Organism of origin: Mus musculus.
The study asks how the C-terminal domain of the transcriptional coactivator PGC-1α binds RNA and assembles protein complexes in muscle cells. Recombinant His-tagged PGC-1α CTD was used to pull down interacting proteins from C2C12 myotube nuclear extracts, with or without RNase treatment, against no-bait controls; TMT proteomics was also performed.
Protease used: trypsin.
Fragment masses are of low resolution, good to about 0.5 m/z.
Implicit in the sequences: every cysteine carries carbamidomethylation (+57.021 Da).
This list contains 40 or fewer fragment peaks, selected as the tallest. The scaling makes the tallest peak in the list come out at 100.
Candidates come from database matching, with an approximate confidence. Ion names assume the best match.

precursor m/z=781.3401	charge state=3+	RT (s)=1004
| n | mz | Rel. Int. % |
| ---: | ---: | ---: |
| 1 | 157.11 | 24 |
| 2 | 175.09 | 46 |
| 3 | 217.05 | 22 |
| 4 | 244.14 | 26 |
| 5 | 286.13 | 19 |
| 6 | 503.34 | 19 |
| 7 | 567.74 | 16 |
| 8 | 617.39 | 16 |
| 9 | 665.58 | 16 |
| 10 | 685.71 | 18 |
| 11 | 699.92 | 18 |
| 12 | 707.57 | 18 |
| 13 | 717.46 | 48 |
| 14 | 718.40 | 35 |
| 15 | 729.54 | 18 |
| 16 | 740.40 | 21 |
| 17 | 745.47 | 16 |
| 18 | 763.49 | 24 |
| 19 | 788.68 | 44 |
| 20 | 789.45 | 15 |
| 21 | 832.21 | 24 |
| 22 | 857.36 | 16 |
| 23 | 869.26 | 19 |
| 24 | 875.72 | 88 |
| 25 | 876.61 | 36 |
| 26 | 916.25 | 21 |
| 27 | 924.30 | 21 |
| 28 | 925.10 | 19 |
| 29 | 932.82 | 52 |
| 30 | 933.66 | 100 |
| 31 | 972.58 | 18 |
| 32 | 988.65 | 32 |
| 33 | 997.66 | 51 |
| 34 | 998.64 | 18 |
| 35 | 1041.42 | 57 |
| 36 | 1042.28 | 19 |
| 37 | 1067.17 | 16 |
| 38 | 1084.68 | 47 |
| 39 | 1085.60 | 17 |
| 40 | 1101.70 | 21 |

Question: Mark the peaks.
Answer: {"503.34": "y4+", "972.58": "y8+", "1101.70": "y9+", "788.68": "y13++", "832.21": "y14++", "875.72": "y15++", "932.82": "y16++", "997.66": "y17++", "665.58": "y17+++", "1041.42": "y18++", "1084.68": "y19++", "175.09": "b2+", "685.71": "b13++", "157.11": "b2-H2O+", "244.14": "b3-H2O+"}

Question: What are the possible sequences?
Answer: SSSSEDSSSEEEEGQRQPMKK
Probability correct: 0.99

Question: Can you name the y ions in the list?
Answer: y4, y8, y9, y13, y14, y15, y16, y17, y18 and y19.

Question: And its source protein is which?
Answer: Nucleolar and coiled-body phosphoprotein 1 (Nolc1, E9Q5C9), residues 273 to 293.

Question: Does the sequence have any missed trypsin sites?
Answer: 2 skipped, after R16 and K20.